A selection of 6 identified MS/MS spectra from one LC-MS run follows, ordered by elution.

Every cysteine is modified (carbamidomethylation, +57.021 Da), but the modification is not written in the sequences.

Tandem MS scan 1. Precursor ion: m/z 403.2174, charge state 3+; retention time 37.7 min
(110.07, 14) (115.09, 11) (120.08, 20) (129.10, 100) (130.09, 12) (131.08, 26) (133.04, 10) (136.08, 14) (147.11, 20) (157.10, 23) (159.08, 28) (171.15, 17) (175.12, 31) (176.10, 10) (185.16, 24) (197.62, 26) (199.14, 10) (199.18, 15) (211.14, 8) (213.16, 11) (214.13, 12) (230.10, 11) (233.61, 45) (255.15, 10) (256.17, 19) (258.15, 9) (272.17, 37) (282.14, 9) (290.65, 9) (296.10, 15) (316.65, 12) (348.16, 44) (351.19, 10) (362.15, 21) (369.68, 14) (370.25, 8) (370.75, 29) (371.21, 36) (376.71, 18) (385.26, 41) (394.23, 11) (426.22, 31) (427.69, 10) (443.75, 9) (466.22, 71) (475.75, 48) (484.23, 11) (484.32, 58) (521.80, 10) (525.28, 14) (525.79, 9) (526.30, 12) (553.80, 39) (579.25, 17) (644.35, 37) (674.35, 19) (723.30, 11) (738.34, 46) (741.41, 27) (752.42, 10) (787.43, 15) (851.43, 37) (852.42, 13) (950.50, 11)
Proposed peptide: TGVVLSNKM(ox)DK (99%)
Organism: Bacteroides xylanisolvens
Ion assignments:
(110.07, 14)[unknown] (115.09, 11)[unknown] (120.08, 20)[unknown] (129.10, 100)[y1-H2O+] (130.09, 12)[y1-NH3+] (131.08, 26)[a2+] (133.04, 10)[unknown] (136.08, 14)[unknown] (147.11, 20)[y1+] (157.10, 23)[unknown] (159.08, 28)[b2+] (171.15, 17)[unknown] (175.12, 31)[unknown] (176.10, 10)[unknown] (185.16, 24)[unknown] (197.62, 26)[unknown] (199.14, 10)[unknown] (199.18, 15)[unknown] (211.14, 8)[unknown] (213.16, 11)[unknown] (214.13, 12)[unknown] (230.10, 11)[unknown] (233.61, 45)[unknown] (255.15, 10)[unknown] (256.17, 19)[internal GVV] (258.15, 9)[b3+] (272.17, 37)[unknown] (282.14, 9)[unknown] (290.65, 9)[unknown] (296.10, 15)[unknown] (316.65, 12)[unknown] (348.16, 44)[unknown] (351.19, 10)[unknown] (362.15, 21)[unknown] (369.68, 14)[y6++] (370.25, 8)[unknown] (370.75, 29)[unknown] (371.21, 36)[unknown] (376.71, 18)[unknown] (385.26, 41)[unknown] (394.23, 11)[unknown] (426.22, 31)[y7++] (427.69, 10)[unknown] (443.75, 9)[y8-CH4SO++] (466.22, 71)[unknown] (475.75, 48)[y8++] (484.23, 11)[unknown] (484.32, 58)[unknown] (521.80, 10)[y10-CH4SO++] (525.28, 14)[unknown] (525.79, 9)[unknown] (526.30, 12)[unknown] (553.80, 39)[y10++] (579.25, 17)[unknown] (644.35, 37)[unknown] (674.35, 19)[y6-CH4SO+] (723.30, 11)[unknown] (738.34, 46)[y6+] (741.41, 27)[unknown] (752.42, 10)[unknown] (787.43, 15)[y7-CH4SO+] (851.43, 37)[y7+] (852.42, 13)[unknown] (950.50, 11)[y8+]

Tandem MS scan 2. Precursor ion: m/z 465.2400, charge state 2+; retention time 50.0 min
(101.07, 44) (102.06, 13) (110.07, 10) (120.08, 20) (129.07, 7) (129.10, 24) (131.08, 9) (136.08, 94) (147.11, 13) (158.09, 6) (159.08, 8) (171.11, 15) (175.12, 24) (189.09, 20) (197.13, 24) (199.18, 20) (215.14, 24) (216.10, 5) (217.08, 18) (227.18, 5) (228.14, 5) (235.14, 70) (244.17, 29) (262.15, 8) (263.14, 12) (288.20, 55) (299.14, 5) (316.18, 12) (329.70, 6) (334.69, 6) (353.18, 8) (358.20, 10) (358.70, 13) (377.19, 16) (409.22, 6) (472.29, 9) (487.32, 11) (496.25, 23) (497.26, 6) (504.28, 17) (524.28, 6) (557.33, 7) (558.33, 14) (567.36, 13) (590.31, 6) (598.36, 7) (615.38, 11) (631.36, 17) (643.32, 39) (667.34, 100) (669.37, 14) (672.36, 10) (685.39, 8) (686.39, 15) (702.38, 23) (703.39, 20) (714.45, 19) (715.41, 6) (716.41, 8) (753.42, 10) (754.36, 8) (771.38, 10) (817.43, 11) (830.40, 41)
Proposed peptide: VYYTDLR (98%)
Ion assignments:
(101.07, 44)[unknown] (102.06, 13)[unknown] (110.07, 10)[unknown] (120.08, 20)[unknown] (129.07, 7)[unknown] (129.10, 24)[unknown] (131.08, 9)[unknown] (136.08, 94)[immonium Y] (147.11, 13)[unknown] (158.09, 6)[y1-NH3+] (159.08, 8)[unknown] (171.11, 15)[unknown] (175.12, 24)[y1+] (189.09, 20)[unknown] (197.13, 24)[unknown] (199.18, 20)[unknown] (215.14, 24)[unknown] (216.10, 5)[unknown] (217.08, 18)[unknown] (227.18, 5)[unknown] (228.14, 5)[unknown] (235.14, 70)[a2+] (244.17, 29)[unknown] (262.15, 8)[unknown] (263.14, 12)[b2+] (288.20, 55)[y2+] (299.14, 5)[unknown] (316.18, 12)[unknown] (329.70, 6)[unknown] (334.69, 6)[unknown] (353.18, 8)[unknown] (358.20, 10)[unknown] (358.70, 13)[unknown] (377.19, 16)[unknown] (409.22, 6)[unknown] (472.29, 9)[unknown] (487.32, 11)[unknown] (496.25, 23)[unknown] (497.26, 6)[unknown] (504.28, 17)[y4+] (524.28, 6)[unknown] (557.33, 7)[unknown] (558.33, 14)[unknown] (567.36, 13)[unknown] (590.31, 6)[unknown] (598.36, 7)[unknown] (615.38, 11)[unknown] (631.36, 17)[unknown] (643.32, 39)[unknown] (667.34, 100)[y5+] (669.37, 14)[unknown] (672.36, 10)[unknown] (685.39, 8)[unknown] (686.39, 15)[unknown] (702.38, 23)[unknown] (703.39, 20)[unknown] (714.45, 19)[unknown] (715.41, 6)[unknown] (716.41, 8)[unknown] (753.42, 10)[unknown] (754.36, 8)[unknown] (771.38, 10)[unknown] (817.43, 11)[unknown] (830.40, 41)[y6+]
Probable second peptide in the scan: ASQFSFSR/2 at m/z 465.23, with b2+ at 159.08, y2+ at 262.15, y3+ at 409.22, y4+ at 496.25, y5+ at 643.32, y6+ at 771.38

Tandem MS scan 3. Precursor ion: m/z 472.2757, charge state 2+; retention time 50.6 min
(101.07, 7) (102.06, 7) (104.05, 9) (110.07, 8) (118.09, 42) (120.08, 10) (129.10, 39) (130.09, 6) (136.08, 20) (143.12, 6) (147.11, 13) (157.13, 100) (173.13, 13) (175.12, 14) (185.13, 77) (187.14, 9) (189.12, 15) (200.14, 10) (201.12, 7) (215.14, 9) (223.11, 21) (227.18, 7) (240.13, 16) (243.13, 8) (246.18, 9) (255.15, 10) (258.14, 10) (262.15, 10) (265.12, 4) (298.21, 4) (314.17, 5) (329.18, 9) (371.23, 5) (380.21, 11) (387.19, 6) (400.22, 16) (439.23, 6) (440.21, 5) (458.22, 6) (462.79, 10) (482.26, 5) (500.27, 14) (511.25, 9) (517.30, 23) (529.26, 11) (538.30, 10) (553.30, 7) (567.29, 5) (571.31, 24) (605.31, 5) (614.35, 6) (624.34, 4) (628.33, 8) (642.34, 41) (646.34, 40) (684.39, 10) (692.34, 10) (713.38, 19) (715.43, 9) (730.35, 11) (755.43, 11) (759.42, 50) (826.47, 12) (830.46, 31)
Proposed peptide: LAIEKEAAV (99%)
Ion assignments:
(101.07, 7)[unknown] (102.06, 7)[immonium E] (104.05, 9)[unknown] (110.07, 8)[unknown] (118.09, 42)[y1+] (120.08, 10)[unknown] (129.10, 39)[unknown] (130.09, 6)[unknown] (136.08, 20)[unknown] (143.12, 6)[unknown] (147.11, 13)[unknown] (157.13, 100)[a2+] (173.13, 13)[unknown] (175.12, 14)[unknown] (185.13, 77)[b2+] (187.14, 9)[unknown] (189.12, 15)[y2+] (200.14, 10)[unknown] (201.12, 7)[unknown] (215.14, 9)[internal IE-CO] (223.11, 21)[unknown] (227.18, 7)[unknown] (240.13, 16)[internal EK-H2O] (243.13, 8)[internal IE] (246.18, 9)[unknown] (255.15, 10)[unknown] (258.14, 10)[internal EK] (262.15, 10)[unknown] (265.12, 4)[unknown] (298.21, 4)[b3+] (314.17, 5)[internal AIE] (329.18, 9)[internal KEA] (371.23, 5)[unknown] (380.21, 11)[y7++] (387.19, 6)[internal EKE] (400.22, 16)[internal KEAA] (439.23, 6)[unknown] (440.21, 5)[unknown] (458.22, 6)[internal EKEA] (462.79, 10)[unknown] (482.26, 5)[unknown] (500.27, 14)[y5-NH3+] (511.25, 9)[unknown] (517.30, 23)[y5+] (529.26, 11)[unknown] (538.30, 10)[unknown] (553.30, 7)[unknown] (567.29, 5)[unknown] (571.31, 24)[unknown] (605.31, 5)[unknown] (614.35, 6)[unknown] (624.34, 4)[unknown] (628.33, 8)[y6-H2O+] (642.34, 41)[unknown] (646.34, 40)[y6+] (684.39, 10)[b6+] (692.34, 10)[unknown] (713.38, 19)[unknown] (715.43, 9)[unknown] (730.35, 11)[unknown] (755.43, 11)[b7+] (759.42, 50)[y7+] (826.47, 12)[b8+] (830.46, 31)[y8+]

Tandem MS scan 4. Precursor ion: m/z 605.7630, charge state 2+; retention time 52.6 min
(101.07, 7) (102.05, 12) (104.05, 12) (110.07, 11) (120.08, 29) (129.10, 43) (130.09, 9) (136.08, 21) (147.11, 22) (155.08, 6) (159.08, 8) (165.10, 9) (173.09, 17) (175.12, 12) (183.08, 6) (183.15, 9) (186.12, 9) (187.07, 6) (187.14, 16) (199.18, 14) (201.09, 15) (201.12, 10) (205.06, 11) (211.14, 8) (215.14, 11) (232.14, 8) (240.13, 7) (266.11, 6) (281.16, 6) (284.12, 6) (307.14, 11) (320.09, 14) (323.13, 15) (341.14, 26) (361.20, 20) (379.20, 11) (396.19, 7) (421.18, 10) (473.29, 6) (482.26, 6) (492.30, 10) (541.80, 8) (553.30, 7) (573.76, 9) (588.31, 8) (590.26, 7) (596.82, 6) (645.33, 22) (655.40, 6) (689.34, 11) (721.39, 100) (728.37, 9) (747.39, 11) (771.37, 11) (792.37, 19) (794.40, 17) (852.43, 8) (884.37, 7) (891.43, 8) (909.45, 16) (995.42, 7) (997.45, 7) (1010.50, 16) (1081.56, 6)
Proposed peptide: M(ox)GDVM(ox)GDLQGR (90%)
Ion assignments:
(101.07, 7)[immonium Q] (102.05, 12)[unknown] (104.05, 12)[immonium M] (110.07, 11)[unknown] (120.08, 29)[unknown] (129.10, 43)[unknown] (130.09, 9)[unknown] (136.08, 21)[unknown] (147.11, 22)[unknown] (155.08, 6)[unknown] (159.08, 8)[unknown] (165.10, 9)[unknown] (173.09, 17)[unknown] (175.12, 12)[y1+] (183.08, 6)[unknown] (183.15, 9)[unknown] (186.12, 9)[unknown] (187.07, 6)[unknown] (187.14, 16)[unknown] (199.18, 14)[unknown] (201.09, 15)[unknown] (201.12, 10)[unknown] (205.06, 11)[b2+] (211.14, 8)[unknown] (215.14, 11)[unknown] (232.14, 8)[y2+] (240.13, 7)[unknown] (266.11, 6)[unknown] (281.16, 6)[unknown] (284.12, 6)[unknown] (307.14, 11)[unknown] (320.09, 14)[b3+] (323.13, 15)[unknown] (341.14, 26)[unknown] (361.20, 20)[unknown] (379.20, 11)[unknown] (396.19, 7)[unknown] (421.18, 10)[unknown] (473.29, 6)[y4+] (482.26, 6)[unknown] (492.30, 10)[unknown] (541.80, 8)[unknown] (553.30, 7)[unknown] (573.76, 9)[parent-CH4SO++] (588.31, 8)[y5+] (590.26, 7)[unknown] (596.82, 6)[unknown] (645.33, 22)[y6+] (655.40, 6)[unknown] (689.34, 11)[unknown] (721.39, 100)[unknown] (728.37, 9)[y7-CH4SO+] (747.39, 11)[unknown] (771.37, 11)[unknown] (792.37, 19)[y7+] (794.40, 17)[unknown] (852.43, 8)[unknown] (884.37, 7)[unknown] (891.43, 8)[y8+] (909.45, 16)[unknown] (995.42, 7)[unknown] (997.45, 7)[unknown] (1010.50, 16)[unknown] (1081.56, 6)[unknown]
Probable second peptide in the scan: EATGMPAATSFK/2 at m/z 605.79, with y1+ at 147.11, b2+ at 201.09, y4+ at 482.26, y5+ at 553.30, y7+ at 721.39, y8+ at 852.43, y9+ at 909.45, y10+ at 1010.50

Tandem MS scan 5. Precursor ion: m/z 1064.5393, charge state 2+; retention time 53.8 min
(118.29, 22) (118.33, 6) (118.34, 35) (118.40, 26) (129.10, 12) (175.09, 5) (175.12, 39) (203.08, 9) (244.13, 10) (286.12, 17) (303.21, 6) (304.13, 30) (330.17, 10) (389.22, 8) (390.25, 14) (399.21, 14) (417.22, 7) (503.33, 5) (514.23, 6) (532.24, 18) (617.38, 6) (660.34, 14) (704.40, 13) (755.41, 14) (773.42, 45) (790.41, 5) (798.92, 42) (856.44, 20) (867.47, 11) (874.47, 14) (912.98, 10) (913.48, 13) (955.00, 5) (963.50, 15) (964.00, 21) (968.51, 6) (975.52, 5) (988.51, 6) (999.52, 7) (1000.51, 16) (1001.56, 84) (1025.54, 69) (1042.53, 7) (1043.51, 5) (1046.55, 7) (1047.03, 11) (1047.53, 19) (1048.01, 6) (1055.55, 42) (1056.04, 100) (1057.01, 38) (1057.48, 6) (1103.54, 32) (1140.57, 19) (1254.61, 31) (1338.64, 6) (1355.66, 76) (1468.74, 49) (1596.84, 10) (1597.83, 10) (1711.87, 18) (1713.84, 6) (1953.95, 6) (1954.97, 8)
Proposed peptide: MATIDKLTNDGTYSNLSKR (99%)
Ion assignments:
(118.29, 22)[unknown] (118.33, 6)[unknown] (118.34, 35)[unknown] (118.40, 26)[unknown] (129.10, 12)[unknown] (175.09, 5)[a2+] (175.12, 39)[y1+] (203.08, 9)[b2+] (244.13, 10)[internal DK] (286.12, 17)[b3-H2O+] (303.21, 6)[y2+] (304.13, 30)[b3+] (330.17, 10)[internal TID] (389.22, 8)[a4+] (390.25, 14)[y3+] (399.21, 14)[b4-H2O+] (417.22, 7)[b4+] (503.33, 5)[y4+] (514.23, 6)[b5-H2O+] (532.24, 18)[b5+] (617.38, 6)[y5+] (660.34, 14)[b6+] (704.40, 13)[y6+] (755.41, 14)[b7-H2O+] (773.42, 45)[b7+] (790.41, 5)[y14-NH3++] (798.92, 42)[y14++] (856.44, 20)[y15++] (867.47, 11)[y7+] (874.47, 14)[b8+] (912.98, 10)[y16++] (913.48, 13)[y16++ isotope] (955.00, 5)[unknown] (963.50, 15)[y17++] (964.00, 21)[y17++ isotope] (968.51, 6)[y8+] (975.52, 5)[unknown] (988.51, 6)[b9+] (999.52, 7)[unknown] (1000.51, 16)[unknown] (1001.56, 84)[unknown] (1025.54, 69)[y9+] (1042.53, 7)[unknown] (1043.51, 5)[unknown] (1046.55, 7)[unknown] (1047.03, 11)[unknown] (1047.53, 19)[unknown] (1048.01, 6)[unknown] (1055.55, 42)[unknown] (1056.04, 100)[unknown] (1057.01, 38)[unknown] (1057.48, 6)[unknown] (1103.54, 32)[b10+] (1140.57, 19)[y10+] (1254.61, 31)[y11+] (1338.64, 6)[y12-NH3+] (1355.66, 76)[y12+] (1468.74, 49)[y13+] (1596.84, 10)[y14+] (1597.83, 10)[y14+ isotope] (1711.87, 18)[y15+] (1713.84, 6)[unknown] (1953.95, 6)[b18+] (1954.97, 8)[unknown]

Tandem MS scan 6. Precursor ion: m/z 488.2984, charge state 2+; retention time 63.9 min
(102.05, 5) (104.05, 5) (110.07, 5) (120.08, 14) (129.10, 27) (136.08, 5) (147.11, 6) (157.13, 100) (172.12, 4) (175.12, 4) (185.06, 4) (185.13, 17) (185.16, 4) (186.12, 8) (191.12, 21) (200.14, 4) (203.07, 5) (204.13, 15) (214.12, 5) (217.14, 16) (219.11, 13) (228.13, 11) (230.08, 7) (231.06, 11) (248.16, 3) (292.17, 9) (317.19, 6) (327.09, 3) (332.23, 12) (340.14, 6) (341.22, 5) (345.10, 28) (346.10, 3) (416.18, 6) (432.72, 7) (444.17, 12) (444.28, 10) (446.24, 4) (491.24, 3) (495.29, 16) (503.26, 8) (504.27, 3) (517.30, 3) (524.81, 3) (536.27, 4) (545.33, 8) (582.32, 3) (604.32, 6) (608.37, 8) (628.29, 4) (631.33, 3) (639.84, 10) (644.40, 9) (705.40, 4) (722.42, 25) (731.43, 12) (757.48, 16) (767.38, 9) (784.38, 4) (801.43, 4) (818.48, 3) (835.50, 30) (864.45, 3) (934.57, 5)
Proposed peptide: AFLVTPVTK (99%)
Ion assignments:
(102.05, 5)[unknown] (104.05, 5)[unknown] (110.07, 5)[unknown] (120.08, 14)[immonium F] (129.10, 27)[y1-H2O+] (136.08, 5)[unknown] (147.11, 6)[y1+] (157.13, 100)[unknown] (172.12, 4)[unknown] (175.12, 4)[unknown] (185.06, 4)[unknown] (185.13, 17)[unknown] (185.16, 4)[unknown] (186.12, 8)[unknown] (191.12, 21)[a2+] (200.14, 4)[unknown] (203.07, 5)[unknown] (204.13, 15)[unknown] (214.12, 5)[unknown] (217.14, 16)[unknown] (219.11, 13)[b2+] (228.13, 11)[unknown] (230.08, 7)[unknown] (231.06, 11)[unknown] (248.16, 3)[y2+] (292.17, 9)[unknown] (317.19, 6)[unknown] (327.09, 3)[unknown] (332.23, 12)[unknown] (340.14, 6)[unknown] (341.22, 5)[unknown] (345.10, 28)[unknown] (346.10, 3)[unknown] (416.18, 6)[unknown] (432.72, 7)[unknown] (444.17, 12)[unknown] (444.28, 10)[y4+] (446.24, 4)[unknown] (491.24, 3)[unknown] (495.29, 16)[unknown] (503.26, 8)[unknown] (504.27, 3)[unknown] (517.30, 3)[unknown] (524.81, 3)[unknown] (536.27, 4)[unknown] (545.33, 8)[y5+] (582.32, 3)[unknown] (604.32, 6)[unknown] (608.37, 8)[unknown] (628.29, 4)[unknown] (631.33, 3)[unknown] (639.84, 10)[unknown] (644.40, 9)[y6+] (705.40, 4)[unknown] (722.42, 25)[unknown] (731.43, 12)[unknown] (757.48, 16)[y7+] (767.38, 9)[unknown] (784.38, 4)[unknown] (801.43, 4)[unknown] (818.48, 3)[unknown] (835.50, 30)[unknown] (864.45, 3)[unknown] (934.57, 5)[unknown]
Probable second peptide in the scan: AIDDNVLNIYKGK/3 at m/z 488.26, with b2+ at 185.13, y2+ at 204.13, y4+ at 495.29, y5+ at 608.37, b6+ at 628.29, y6+ at 722.42, y7+ at 835.50, y8+ at 934.57

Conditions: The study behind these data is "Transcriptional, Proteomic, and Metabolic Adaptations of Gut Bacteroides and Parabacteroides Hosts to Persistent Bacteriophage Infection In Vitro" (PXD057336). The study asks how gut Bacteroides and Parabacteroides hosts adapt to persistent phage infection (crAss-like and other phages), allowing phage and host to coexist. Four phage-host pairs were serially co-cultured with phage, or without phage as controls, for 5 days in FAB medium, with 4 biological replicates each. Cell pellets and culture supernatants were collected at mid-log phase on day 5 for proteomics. The peptides result from digestion with trypsin. Measured on Orbitrap Exploris 480 (HCD).